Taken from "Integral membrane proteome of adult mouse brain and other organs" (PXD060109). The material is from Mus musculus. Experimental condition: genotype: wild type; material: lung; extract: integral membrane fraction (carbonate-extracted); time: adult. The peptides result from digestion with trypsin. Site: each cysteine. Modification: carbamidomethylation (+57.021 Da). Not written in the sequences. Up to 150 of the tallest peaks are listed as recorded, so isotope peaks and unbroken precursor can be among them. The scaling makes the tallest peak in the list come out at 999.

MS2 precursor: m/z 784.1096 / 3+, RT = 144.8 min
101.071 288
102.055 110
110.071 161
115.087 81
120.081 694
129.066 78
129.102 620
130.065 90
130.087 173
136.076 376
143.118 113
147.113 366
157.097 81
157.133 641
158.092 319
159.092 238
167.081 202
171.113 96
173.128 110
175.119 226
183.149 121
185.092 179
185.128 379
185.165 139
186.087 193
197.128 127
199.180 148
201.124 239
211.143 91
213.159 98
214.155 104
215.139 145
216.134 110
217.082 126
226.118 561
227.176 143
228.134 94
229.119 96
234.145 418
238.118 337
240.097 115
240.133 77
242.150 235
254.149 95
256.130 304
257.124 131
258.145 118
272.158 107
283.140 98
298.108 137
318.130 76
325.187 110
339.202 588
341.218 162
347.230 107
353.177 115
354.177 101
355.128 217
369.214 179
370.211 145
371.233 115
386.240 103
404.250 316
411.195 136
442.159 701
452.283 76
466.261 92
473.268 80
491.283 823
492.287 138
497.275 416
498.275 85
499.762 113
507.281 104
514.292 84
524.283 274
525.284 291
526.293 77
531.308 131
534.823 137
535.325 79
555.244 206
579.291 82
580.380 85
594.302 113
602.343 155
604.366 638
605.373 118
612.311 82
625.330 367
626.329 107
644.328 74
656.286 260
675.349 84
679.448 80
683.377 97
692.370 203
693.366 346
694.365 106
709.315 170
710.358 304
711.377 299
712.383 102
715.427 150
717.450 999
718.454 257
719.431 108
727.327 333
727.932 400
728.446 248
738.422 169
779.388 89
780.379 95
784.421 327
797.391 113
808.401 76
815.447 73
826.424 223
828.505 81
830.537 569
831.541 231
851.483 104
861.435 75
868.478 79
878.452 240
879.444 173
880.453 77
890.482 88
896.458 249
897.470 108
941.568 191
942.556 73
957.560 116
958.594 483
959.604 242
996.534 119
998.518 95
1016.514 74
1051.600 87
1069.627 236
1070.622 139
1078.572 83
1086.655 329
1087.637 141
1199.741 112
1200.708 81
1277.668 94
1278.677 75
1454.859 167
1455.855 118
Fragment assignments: 147.113 y1, 234.145 y2, 347.230 y3, 404.250 y4, 491.283 y5, 604.366 y6, 717.450 y7, 830.537 y8, 958.594 y9, 1086.655 y10, 1199.741 y11, 1454.859 y14, 727.932 y14^2, 186.087 b2, 283.140 b3, 411.195 b4, 524.283 b5, 710.358 b6, 797.391 b7, 896.458 b8, 129.102 y1-18, 130.087 y1-17, 216.134 y2-18, 386.240 y4-18, 473.268 y5-18, 941.568 y9-17, 1069.627 y10-17, 534.823 y10-18^2, 779.388 b7-18, 878.452 b8-18, 879.444 b8-17, 158.092 a2, 238.118 PSA-18 internal, 240.133 ISG-18 internal, 254.149 SAL-18 internal, 256.130 PSA internal, 258.145 ISG internal, 272.158 SAL internal, 339.202 PQL internal, 369.214 PSAL internal, 370.211 LQQ internal, 497.275 PSALQ internal, 525.284 PQLW internal, 612.311 PQLWS internal, 625.330 PSALQQ internal, 711.377 PQLWSV internal, 101.071 Q immonium, 159.092 W immonium, 492.287 y5 iso1, 498.275 PSALQ internal iso1, 535.325 y10-18^2 iso1, 605.373 y6 iso1, 626.329 PSALQQ internal iso1, 712.383 PQLWSV internal iso1, 718.454 y7 iso1, 831.541 y8 iso1, 880.453 b8-17 iso1, 959.604 y9 iso1, 1070.622 y10-17 iso1, 1455.855 y14 iso1
Hits: {"NAPQLWSVPSALQQILISGLSK": "99%"}
Modified residues: none
Elemental formula: C107H176N28O31
Backbone bonds with an ion: 18 of 21
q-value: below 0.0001
Order not shown by the fragments: N1-A2, P9-A11